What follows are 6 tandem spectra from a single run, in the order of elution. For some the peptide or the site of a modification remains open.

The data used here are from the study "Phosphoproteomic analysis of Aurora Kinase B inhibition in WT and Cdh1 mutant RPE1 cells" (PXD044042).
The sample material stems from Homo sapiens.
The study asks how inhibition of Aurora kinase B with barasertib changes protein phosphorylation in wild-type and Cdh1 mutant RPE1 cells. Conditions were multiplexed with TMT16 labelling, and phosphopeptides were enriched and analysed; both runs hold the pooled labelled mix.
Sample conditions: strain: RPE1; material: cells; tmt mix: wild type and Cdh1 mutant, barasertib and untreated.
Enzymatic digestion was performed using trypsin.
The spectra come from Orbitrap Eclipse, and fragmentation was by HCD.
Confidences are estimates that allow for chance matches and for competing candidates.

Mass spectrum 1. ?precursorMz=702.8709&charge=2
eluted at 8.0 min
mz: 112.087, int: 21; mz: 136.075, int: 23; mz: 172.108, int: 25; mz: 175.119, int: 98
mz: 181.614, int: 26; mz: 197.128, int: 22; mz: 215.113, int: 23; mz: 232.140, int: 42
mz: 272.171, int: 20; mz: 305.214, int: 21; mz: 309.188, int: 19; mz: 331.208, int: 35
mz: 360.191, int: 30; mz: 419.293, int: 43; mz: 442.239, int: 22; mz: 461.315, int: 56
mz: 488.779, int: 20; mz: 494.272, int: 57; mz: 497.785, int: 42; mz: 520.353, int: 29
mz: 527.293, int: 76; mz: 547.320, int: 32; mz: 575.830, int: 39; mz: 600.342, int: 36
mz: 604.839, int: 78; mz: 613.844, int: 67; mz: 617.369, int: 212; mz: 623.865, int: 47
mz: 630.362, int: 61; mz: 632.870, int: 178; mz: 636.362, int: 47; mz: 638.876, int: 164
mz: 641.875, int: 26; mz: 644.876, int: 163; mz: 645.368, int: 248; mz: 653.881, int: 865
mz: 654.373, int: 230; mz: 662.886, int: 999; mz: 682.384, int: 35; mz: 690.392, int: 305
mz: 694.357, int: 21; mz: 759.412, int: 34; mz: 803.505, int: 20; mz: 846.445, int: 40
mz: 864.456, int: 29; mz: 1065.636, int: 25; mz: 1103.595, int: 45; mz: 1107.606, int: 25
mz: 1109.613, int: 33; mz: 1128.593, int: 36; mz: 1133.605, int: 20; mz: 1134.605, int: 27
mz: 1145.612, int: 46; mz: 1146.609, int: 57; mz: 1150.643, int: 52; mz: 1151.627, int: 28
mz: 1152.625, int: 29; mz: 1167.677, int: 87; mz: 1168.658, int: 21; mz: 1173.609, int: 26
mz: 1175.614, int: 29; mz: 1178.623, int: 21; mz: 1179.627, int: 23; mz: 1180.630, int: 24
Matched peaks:
* 175.119 = y1
* 232.140 = y2
* 331.208 = y3
* 494.272 = y4
* 690.392 = y6
* 461.315 = b1
* 215.113 = y2-NH3
* 759.412 = y7-H3PO4
* 846.445 = y8-H3PO4
* 617.369 = b3-H3PO4
* 488.779 = b6-H3PO4++
* 520.353 = a2
* 653.881 = prec-H3PO4++
* 694.357 = prec-NH3++
* 360.191 = internal PVY
* 112.087 = imm(R-NH3)
* 136.075 = imm(Y)
* 305.214 = intact tag
Rank 1: (tmtpro)-RSS(ph)PVYVGR
ID confidence: strong, 95%
Next best: nothing close
Protein: Protein-glutamine gamma-glutamyltransferase 2 (TGM2, P21980)
Location: 214-222
Measured neutral mass: 1403.727 Da

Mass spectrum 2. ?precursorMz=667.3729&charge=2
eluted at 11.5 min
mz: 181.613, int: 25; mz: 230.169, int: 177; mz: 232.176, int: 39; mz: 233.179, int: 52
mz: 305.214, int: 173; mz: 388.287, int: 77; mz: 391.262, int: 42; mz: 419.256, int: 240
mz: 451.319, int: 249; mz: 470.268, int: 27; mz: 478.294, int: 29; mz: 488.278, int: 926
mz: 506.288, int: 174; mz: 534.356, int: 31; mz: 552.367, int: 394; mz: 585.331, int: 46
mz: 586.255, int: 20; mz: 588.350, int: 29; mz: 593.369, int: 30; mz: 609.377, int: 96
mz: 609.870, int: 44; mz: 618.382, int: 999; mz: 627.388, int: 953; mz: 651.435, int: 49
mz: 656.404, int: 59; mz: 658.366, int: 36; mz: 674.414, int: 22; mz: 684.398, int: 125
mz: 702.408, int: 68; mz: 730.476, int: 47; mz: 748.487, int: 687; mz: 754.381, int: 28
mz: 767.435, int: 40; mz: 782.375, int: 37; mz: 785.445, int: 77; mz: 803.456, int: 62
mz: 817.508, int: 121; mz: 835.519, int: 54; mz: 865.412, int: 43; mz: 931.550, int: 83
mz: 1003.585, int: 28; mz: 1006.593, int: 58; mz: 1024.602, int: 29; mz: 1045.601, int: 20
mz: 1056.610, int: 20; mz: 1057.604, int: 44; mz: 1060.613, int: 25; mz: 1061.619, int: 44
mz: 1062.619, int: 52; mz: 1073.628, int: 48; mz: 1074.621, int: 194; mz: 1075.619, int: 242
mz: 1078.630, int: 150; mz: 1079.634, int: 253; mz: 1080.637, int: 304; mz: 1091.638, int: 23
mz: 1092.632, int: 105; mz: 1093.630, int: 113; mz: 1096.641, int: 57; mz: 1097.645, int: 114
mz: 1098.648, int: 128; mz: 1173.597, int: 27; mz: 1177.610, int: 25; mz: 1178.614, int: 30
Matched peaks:
* 451.319 = y1
* 748.487 = y4
* 419.256 = b2
* 586.255 = b3
* 730.476 = y4-H2O
* 817.508 = y5-H3PO4
* 488.278 = b3-H3PO4
* 785.445 = b6-H3PO4
* 865.412 = b6-H2O
* 391.262 = a2
* 618.382 = prec-H3PO4++
* 658.366 = prec-H2O++
* 305.214 = intact tag
Rank 1: (tmtpro)-GGS(ph)TVPK(tmtpro)
ID confidence: weak, 60%
Next best: (tmtpro)-GGST(ph)VPK(tmtpro) (very weak, 25%)
Protein: Zinc transporter SLC39A7 (SLC39A7, Q92504)
Location: 291-297
Measured neutral mass: 1332.731 Da

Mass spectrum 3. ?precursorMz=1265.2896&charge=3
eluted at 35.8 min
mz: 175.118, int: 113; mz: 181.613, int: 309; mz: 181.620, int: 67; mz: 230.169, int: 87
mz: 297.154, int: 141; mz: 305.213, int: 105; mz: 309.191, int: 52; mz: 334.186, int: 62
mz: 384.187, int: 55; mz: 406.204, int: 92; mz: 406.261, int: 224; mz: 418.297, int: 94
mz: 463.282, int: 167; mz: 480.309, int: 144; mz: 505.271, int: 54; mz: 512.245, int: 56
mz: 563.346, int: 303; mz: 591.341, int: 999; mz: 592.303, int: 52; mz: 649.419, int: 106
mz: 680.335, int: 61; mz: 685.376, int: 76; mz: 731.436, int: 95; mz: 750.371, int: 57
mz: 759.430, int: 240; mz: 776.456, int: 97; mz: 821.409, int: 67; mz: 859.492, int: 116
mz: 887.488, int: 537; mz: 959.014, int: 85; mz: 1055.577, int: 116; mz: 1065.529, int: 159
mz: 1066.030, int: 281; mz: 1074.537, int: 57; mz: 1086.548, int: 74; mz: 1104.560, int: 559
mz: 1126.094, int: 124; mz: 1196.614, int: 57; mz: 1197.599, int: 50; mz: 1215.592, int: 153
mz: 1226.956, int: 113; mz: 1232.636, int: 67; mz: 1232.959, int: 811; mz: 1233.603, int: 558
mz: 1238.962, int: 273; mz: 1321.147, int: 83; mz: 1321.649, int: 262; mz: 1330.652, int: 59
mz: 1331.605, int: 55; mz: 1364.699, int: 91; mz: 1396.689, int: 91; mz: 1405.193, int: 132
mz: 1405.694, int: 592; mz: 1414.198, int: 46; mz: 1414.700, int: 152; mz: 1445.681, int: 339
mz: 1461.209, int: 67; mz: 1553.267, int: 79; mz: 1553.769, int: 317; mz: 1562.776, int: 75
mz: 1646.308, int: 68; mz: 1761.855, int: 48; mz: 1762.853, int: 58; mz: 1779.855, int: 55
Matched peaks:
* 175.118 = y1
* 406.204 = y4
* 505.271 = y5
* 592.303 = y6
* 750.371 = y8
* 821.409 = y9
* 1104.560 = y12
* 1233.603 = y13
* 1445.681 = y15
* 406.261 = b1
* 463.282 = b2
* 591.341 = b3
* 759.430 = b5
* 887.488 = b6
* 1055.577 = b8
* 959.014 = b16++
* 1086.548 = y12-H2O
* 1215.592 = y13-H2O
* 1331.605 = y14-NH3
* 1779.855 = y19-H3PO4
* 1065.529 = y22-H3PO4++
* 1321.147 = y27-H3PO4++
* 1405.193 = y29-H3PO4++
* 1553.267 = y32-H3PO4++
* 1126.094 = b20-H3PO4++
* 563.346 = a3
* 731.436 = a5
* 859.492 = a6
* 1232.636 = prec-H3PO4+++
* 297.154 = internal QPA
* 384.187 = internal PSAQ
* 512.245 = internal PSAQQ
* 305.213 = intact tag
* 1066.030 = y22-H3PO4++ M+1
Rank 1: (tmtpro)-TGQPAQPAPSAQQPPRPPAS(ph)PDEPSVAASSVGSSR
ID confidence: very strong, 98%
Next best: nothing close
Protein: Microtubule cross-linking factor 2 (MTCL2, O94964)
Location: 156-190
Measured neutral mass: 3792.847 Da

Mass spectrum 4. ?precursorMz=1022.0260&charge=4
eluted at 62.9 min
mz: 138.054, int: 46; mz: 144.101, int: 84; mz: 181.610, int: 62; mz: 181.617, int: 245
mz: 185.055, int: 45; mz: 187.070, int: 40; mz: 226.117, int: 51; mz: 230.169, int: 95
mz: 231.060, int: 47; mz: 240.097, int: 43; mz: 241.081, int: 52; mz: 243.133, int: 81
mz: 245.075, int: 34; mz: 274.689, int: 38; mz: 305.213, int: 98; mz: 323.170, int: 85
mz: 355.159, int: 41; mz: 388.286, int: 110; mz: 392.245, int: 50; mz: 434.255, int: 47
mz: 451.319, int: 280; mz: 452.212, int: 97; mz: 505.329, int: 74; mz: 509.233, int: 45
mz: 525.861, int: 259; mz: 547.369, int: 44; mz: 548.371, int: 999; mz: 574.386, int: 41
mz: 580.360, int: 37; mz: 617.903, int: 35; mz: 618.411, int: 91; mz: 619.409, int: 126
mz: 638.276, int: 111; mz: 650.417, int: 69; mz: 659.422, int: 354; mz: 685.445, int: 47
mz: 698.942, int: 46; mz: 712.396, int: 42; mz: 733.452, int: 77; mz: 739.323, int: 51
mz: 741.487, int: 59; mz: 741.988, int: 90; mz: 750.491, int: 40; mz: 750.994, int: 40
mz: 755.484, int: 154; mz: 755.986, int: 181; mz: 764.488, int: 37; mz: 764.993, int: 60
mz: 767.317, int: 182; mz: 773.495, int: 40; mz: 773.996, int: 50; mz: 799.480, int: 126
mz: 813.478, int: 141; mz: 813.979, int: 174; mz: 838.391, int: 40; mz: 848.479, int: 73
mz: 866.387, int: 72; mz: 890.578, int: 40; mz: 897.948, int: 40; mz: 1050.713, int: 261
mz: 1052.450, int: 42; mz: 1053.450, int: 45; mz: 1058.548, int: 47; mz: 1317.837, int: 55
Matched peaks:
* 451.319 = y1
* 548.371 = y2
* 274.689 = y2++
* 619.409 = y3
* 733.452 = y4
* 848.479 = y5
* 392.245 = b1
* 505.329 = b2
* 618.411 = b3
* 1050.713 = b4
* 525.861 = b4++
* 574.386 = b5++
* 617.903 = b6++
* 813.478 = b9++
* 1317.837 = b7-H3PO4
* 659.422 = b7-H3PO4++
* 764.488 = b9-H3PO4++
* 187.070 = internal EG
* 226.117 = internal PQ
* 323.170 = internal PPQ
* 355.159 = internal PQE
* 452.212 = internal PPQE
* 509.233 = internal PPQEG
* 638.276 = internal PPQEGE
* 305.213 = intact tag
* 764.993 = b9-H3PO4++ M+1
* 813.979 = b9++ M+1
Rank 1: (tmtpro)-SILK(tmtpro)PST(ph)PIPPQEGEEVGESSEEQDNAPK(tmtpro)
ID confidence: moderate, 80%
Next best: (tmtpro)-SILK(tmtpro)PS(ph)TPIPPQEGEEVGESSEEQDNAPK(tmtpro) (very weak, 10%)
Protein: Tight junction protein 2 (TJP2, Q9UDY2)
Location: 1048-1076
Measured neutral mass: 4084.075 Da

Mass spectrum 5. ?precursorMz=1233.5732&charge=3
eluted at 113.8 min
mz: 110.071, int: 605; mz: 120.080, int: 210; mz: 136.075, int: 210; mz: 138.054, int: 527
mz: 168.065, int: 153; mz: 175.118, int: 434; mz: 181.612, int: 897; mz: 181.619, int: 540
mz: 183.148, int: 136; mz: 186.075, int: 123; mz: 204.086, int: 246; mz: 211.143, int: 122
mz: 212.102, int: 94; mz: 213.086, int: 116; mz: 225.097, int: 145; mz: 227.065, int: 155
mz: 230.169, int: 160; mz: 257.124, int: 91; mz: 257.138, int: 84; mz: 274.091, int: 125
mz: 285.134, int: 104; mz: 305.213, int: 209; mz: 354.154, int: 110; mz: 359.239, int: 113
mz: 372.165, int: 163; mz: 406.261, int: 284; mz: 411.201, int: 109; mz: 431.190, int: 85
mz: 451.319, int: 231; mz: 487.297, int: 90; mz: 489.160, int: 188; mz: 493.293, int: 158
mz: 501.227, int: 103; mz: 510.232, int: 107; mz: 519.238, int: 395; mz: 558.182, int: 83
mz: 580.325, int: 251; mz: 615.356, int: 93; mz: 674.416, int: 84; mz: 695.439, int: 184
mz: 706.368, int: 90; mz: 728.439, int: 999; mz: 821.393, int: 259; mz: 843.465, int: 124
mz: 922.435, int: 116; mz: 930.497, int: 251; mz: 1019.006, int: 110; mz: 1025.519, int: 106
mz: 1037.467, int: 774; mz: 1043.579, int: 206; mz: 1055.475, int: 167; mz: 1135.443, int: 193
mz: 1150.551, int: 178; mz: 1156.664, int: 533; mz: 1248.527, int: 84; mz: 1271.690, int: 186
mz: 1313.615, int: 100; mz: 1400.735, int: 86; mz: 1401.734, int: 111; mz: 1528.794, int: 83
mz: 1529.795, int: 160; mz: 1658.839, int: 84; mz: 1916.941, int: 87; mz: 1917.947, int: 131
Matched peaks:
* 175.118 = y1
* 359.239 = y3
* 487.297 = y4
* 615.356 = y5
* 728.439 = y6
* 843.465 = y7
* 930.497 = y8
* 1043.579 = y9
* 1156.664 = y10
* 1271.690 = y11
* 1400.735 = y12
* 1528.794 = y13
* 1916.941 = y17
* 406.261 = b1
* 493.293 = b2
* 580.325 = b3
* 1135.443 = b8
* 1248.527 = b9
* 706.368 = b5-H3PO4
* 821.393 = b6-H3PO4
* 922.435 = b7-H3PO4
* 1037.467 = b8-H3PO4
* 1150.551 = b9-H3PO4
* 1313.615 = b10-H3PO4
* 225.097 = internal HS
* 257.124 = internal QQ
* 257.138 = internal FH-CO
* 285.134 = internal FH
* 354.154 = internal SFH-H2O
* 372.165 = internal SFH
* 110.071 = imm(H)
* 120.080 = imm(F)
* 136.075 = imm(Y)
* 305.213 = intact tag
* 1401.734 = y12 M+1
* 1917.947 = y17 M+1
Rank 1: (tmtpro)-TSSGS(ph)DTDIYSFHSATEQEDLLSDIQQAIR
ID confidence: strong, 90%
Next best: nothing close
Protein: Formin-2 (FMN2, Q9NZ56)
Location: 175-204
Measured neutral mass: 3697.698 Da

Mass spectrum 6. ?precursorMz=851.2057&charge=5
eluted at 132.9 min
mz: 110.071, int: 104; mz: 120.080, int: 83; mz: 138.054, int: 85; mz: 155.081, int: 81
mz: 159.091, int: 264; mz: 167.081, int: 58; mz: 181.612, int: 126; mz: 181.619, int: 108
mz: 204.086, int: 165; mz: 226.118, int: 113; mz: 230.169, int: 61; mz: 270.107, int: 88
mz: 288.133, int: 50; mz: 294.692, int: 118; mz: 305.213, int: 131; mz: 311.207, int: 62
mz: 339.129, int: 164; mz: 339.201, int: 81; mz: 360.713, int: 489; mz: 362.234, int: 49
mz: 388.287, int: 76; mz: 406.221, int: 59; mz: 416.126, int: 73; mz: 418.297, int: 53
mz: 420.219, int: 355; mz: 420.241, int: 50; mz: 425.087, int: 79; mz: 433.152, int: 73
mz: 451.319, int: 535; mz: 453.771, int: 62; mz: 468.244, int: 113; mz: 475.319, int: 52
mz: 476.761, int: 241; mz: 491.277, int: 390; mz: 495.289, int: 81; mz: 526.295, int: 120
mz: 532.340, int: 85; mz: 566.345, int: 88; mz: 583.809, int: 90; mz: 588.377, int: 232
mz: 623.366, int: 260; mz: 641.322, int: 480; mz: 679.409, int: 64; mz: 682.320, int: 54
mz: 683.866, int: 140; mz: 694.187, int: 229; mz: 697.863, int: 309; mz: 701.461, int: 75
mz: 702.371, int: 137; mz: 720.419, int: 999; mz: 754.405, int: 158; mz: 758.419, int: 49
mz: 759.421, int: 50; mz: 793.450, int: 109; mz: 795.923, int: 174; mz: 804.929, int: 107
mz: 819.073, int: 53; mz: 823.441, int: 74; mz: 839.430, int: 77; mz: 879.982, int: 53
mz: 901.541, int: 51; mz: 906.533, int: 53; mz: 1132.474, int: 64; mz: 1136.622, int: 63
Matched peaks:
* 451.319 = y1
* 566.345 = y2
* 623.366 = y3
* 720.419 = y4
* 360.713 = y4++
* 491.277 = b2
* 702.371 = b4
* 839.430 = b5
* 420.219 = b5++
* 476.761 = b6++
* 526.295 = b7++
* 583.809 = b8++
* 641.322 = b9++
* 697.863 = b10++
* 754.405 = b11++
* 804.929 = b12++
* 468.244 = b6-NH3++
* 795.923 = b12-H2O++
* 155.081 = internal PG
* 226.118 = internal PGA
* 270.107 = internal PGD
* 288.133 = internal TW
* 339.201 = internal PGAI
* 425.087 = internal PC(cam)S(ph)
* 433.152 = internal WMD
* 694.187 = internal PC(cam)S(ph)PGD
* 110.071 = imm(H)
* 159.091 = imm(W)
* 305.213 = intact tag
Rank 1: (tmtpro)-ADPNHLVDDLLTPC(cam)S(ph)PGDPGAIEMTWMDVPGDK(tmtpro)
ID confidence: weak, 40%
Next best: (tmtpro)-ADPNHLVDDLLT(ph)PC(cam)SPGDPGAIEMTWMDVPGDK(tmtpro) (weak, 40%)
Protein: Vacuolar protein sorting-associated protein 4B (VPS4B, O75351)
Location: 371-403
Measured neutral mass: 4250.992 Da